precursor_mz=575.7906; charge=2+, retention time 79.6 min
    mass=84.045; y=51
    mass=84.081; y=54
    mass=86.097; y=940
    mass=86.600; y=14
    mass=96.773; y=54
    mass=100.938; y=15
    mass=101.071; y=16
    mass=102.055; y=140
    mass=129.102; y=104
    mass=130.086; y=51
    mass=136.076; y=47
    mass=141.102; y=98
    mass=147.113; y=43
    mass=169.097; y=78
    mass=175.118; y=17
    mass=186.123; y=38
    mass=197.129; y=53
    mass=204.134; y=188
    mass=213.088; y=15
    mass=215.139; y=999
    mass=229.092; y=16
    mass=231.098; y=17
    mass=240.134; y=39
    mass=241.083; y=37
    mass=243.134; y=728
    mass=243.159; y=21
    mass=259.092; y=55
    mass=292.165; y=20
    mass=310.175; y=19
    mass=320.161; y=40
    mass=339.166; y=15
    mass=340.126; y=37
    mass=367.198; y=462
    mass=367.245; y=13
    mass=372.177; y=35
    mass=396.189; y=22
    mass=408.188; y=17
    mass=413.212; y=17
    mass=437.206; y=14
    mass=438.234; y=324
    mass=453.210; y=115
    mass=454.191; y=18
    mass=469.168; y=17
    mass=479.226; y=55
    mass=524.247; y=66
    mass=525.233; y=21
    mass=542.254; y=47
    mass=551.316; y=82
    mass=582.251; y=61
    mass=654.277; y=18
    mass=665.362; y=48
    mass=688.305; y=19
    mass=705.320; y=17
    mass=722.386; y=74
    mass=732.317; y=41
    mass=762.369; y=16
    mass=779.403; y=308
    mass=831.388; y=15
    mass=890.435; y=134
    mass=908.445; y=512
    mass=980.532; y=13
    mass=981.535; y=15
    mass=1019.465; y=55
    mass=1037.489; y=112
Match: no peptide assigned
Precursor neutral mass: 1149.567 Da

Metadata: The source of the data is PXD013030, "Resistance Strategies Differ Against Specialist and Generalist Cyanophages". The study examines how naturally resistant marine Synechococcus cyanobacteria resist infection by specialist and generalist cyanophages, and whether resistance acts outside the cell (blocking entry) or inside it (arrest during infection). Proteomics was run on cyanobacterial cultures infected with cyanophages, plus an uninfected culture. Experimental condition: organism: Synechococcus; treatment: cyanophage infection. The peptides come from proteins digested with trypsin. MS2 spectra: HCD, acquired on Q Exactive.